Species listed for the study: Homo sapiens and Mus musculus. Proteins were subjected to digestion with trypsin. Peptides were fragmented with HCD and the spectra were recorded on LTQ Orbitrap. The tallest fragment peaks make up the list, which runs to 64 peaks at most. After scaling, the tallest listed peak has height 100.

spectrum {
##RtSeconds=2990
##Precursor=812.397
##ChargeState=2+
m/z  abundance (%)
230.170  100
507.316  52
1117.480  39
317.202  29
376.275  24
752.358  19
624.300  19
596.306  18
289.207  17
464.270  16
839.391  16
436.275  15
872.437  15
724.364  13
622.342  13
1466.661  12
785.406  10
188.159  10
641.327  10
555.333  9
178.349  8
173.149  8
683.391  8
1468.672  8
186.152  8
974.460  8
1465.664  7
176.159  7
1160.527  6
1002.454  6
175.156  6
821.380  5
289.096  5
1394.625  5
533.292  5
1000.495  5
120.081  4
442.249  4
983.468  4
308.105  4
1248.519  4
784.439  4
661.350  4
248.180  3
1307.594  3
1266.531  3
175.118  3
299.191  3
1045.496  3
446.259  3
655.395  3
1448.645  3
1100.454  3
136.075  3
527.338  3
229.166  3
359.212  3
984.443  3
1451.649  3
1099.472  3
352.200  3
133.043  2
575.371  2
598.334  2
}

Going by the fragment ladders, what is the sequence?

The precursor has m/z 812.397 and charge 2+, which gives a neutral mass of 1622.779 Da.

Reading from the C-terminal end, the y series starts at water plus a proton (19.018):
y1 376.275: +357.257 = K(+229.16)
y2 507.316: +131.041 = M
y3 622.342: +115.026 = D
y4 785.406: +163.064 = Y
y5 872.437: +87.031 = S
y6 1000.495: +128.058 = Q
y7 1160.527: +160.032 = C(+57.02)
y8 1307.594: +147.067 = F
Last y ion to MH+: 316.19 = S with the terminal +229.16

The b ions, taken from the N-terminus, build up from a proton (1.007):
b1 317.202: +316.195 = S with the terminal +229.16
b2 464.270: +147.068 = F
b3 624.300: +160.030 = C(+57.02)
b4 752.358: +128.058 = Q
b5 839.391: +87.033 = S
b6 1002.454: +163.063 = Y
b7 1117.480: +115.026 = D
b8 1248.519: +131.039 = M
Last b ion to whole peptide (MH+, less water): 357.26 = K(+229.16)

The match is the peptide (tmt)-SFC(cam)QSYDMK(tmt). Its calculated mass is 1622.784 Da.

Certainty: secure
Peak identities: 120.081 immonium F; 133.043 immonium C(cam); 136.075 immonium Y; 230.170 whole tag; 289.096 internal-C(cam)Q; 289.207 a1+; 308.105 internal-FC(cam); 317.202 b1+; 376.275 y1+; 436.275 a2+; 446.259 b2-H2O+; 464.270 b2+; 507.316 y2+; 596.306 a3+; 622.342 y3+; 624.300 b3+; 724.364 a4+; 752.358 b4+; 785.406 y4+; 821.380 b5-H2O+; 839.391 b5+; 872.437 y5+; 974.460 a6+; 983.468 y6-NH3+; 984.443 b6-H2O+; 1000.495 y6+; 1002.454 b6+; 1099.472 b7-H2O+; 1100.454 b7-NH3+; 1117.480 b7+; 1160.527 y7+; 1248.519 b8+; 1307.594 y8+